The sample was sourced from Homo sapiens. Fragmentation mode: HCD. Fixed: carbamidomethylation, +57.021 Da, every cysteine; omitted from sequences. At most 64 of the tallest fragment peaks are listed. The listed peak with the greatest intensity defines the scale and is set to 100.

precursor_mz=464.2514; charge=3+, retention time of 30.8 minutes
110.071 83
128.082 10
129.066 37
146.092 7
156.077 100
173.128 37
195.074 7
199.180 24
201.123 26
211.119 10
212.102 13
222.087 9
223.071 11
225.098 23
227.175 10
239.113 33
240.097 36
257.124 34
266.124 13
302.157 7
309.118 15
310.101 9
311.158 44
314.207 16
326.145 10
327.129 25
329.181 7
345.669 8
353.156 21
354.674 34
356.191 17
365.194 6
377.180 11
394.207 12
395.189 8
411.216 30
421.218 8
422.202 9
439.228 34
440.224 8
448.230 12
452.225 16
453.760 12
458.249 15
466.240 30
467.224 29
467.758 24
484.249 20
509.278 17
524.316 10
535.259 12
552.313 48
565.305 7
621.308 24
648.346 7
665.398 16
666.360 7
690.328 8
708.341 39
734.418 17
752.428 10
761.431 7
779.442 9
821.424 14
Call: QQSLLLSHQVTH 0.99
PTMs: none
Molecular formula: C60H99N19O19
Mass error: -2.9 ppm
Explained intensity: 81%
Cleavages seen: 9 of 11
From protein: Zinc finger protein 169 (ZNF169, Q14929)
Position in protein: 385-396
Order taken from the database: S3-L4
Labelled peaks: 110.071 (imm. H); 129.066 (y2++); 156.077 (y1); 173.128 (int SL-CO); 199.180 (int LL-CO); 201.123 (int SL); 225.098 (int SH); 227.175 (int LL); 239.113 (b2-H2O); 240.097 (b2-NH3); 257.124 (b2); 266.124 (int HQ); 302.157 (y5-H2O++); 311.158 (y5++); 314.207 (int SLL); 326.145 (b3-H2O); 327.129 (b3-NH3); 329.181 (int QSL); 345.669 (y6-H2O++); 353.156 (int SHQ); 354.674 (y6++); 356.191 (y3); 365.194 (int HQV); 411.216 (y7++); 439.228 (b4-H2O); 452.225 (int SHQV); 458.249 (precursor-H2O+++); 466.240 (y4-H2O); 467.224 (y4-NH3); 467.758 (y8++); 484.249 (y4); 509.278 (b9-H2O++); 552.313 (b5-H2O); 621.308 (y5); 665.398 (b6-H2O); 690.328 (y6-H2O); 708.341 (y6); 752.428 (b7-H2O); 821.424 (y7)